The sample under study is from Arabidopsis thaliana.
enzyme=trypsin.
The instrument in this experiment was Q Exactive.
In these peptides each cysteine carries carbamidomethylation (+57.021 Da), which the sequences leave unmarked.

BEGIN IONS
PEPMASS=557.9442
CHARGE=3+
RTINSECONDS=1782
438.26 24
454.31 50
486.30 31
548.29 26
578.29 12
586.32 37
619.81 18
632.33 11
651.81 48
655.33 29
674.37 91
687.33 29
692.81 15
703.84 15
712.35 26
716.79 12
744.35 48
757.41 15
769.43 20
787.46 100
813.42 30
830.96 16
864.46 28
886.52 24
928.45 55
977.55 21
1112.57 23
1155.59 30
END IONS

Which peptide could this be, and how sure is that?
ALNAM[Oxidation]NLDM[Oxidation]DIKYK
Confidence: 0.99

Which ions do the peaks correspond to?
928.45 [y7], 744.35 [y12++], 651.81 [y10++], 813.42 [y6], 1155.59 [y9], 655.33 [y11-CH4SO++], 687.33 [y11++], 619.81 [y10-CH4SO++], 578.29 [y9++]